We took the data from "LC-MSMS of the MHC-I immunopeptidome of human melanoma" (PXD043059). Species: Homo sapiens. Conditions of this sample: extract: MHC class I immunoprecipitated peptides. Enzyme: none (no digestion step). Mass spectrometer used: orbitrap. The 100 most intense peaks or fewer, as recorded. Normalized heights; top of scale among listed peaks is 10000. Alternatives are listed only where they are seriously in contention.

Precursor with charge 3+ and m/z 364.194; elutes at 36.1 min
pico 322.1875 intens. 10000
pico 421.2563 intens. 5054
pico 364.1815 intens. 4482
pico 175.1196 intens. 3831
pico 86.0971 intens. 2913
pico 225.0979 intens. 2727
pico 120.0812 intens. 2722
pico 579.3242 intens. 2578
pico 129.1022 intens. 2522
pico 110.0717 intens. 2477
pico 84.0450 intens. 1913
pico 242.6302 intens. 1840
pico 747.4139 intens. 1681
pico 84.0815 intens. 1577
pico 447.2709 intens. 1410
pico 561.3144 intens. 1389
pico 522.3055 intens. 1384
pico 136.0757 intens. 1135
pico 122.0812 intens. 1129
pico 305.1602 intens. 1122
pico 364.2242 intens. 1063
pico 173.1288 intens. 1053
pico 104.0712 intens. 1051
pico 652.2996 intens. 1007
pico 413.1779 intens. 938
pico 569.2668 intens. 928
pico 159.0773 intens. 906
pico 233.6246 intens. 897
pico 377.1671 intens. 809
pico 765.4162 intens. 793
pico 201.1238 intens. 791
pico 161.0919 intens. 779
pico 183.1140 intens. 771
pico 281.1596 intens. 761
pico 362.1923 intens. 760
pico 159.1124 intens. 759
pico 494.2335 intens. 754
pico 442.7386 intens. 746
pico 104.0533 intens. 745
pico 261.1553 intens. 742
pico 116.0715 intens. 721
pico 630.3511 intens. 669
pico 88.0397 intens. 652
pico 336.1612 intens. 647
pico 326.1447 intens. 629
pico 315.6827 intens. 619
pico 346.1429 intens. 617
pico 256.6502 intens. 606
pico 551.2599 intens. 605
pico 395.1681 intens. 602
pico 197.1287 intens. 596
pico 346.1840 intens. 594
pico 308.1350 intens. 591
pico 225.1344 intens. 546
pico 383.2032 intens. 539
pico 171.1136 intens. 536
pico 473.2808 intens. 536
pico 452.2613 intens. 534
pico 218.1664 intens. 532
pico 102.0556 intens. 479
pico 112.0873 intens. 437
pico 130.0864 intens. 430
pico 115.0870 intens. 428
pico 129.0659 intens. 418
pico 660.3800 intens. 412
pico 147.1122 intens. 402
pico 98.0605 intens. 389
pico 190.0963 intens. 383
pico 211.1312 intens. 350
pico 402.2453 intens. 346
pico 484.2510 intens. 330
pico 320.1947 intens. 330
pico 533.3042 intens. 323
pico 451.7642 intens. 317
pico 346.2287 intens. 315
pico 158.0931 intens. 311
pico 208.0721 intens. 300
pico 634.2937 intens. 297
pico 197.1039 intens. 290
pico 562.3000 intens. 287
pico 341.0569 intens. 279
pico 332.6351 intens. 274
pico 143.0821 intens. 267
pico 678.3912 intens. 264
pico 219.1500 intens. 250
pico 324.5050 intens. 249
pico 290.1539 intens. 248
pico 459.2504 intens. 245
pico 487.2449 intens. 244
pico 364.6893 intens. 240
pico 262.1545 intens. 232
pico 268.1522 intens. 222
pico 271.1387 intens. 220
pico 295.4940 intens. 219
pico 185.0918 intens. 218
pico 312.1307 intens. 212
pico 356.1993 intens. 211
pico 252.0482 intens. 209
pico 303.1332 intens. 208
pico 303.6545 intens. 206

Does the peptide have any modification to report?
Negative.

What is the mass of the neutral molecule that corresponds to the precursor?
Computed: 1089.560 Da. Method: (m/z − 1.00728) × 3.

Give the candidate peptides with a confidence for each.
TSHSVGTVFR
Probability correct: 99%

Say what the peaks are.
m/z 110.0717: immonium H
m/z 112.0873: immonium R-NH3
m/z 120.0812: immonium F
m/z 158.0931: y1-NH3+
m/z 159.0773: int. GT
m/z 161.0919: a2+
m/z 173.1288: int. TV-CO
m/z 175.1196: y1+
m/z 183.1140: int. TV-H2O
m/z 197.1039: int. SH-CO
m/z 201.1238: int. TV
m/z 211.1312: y3++
m/z 225.0979: int. SH
m/z 281.1596: y5-H2O++
m/z 305.1602: y2-NH3+
m/z 308.1350: b3-H2O+
m/z 312.1307: int. SHS
m/z 322.1875: y2+
m/z 326.1447: b3+
m/z 395.1681: b4-H2O+
m/z 413.1779: b4+
m/z 421.2563: y3+
m/z 442.7386: y8-H2O++
m/z 494.2335: b5-H2O+
m/z 522.3055: y4+
m/z 551.2599: b6-H2O+
m/z 561.3144: y5-H2O+
m/z 562.3000: y5-NH3+
m/z 569.2668: b6+
m/z 579.3242: y5+
m/z 652.2996: b7-H2O+
m/z 660.3800: y6-H2O+
m/z 678.3912: y6+
m/z 747.4139: y7-H2O+
m/z 765.4162: y7+

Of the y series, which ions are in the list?
y1, y2, y3, y4, y5, y6 and y7.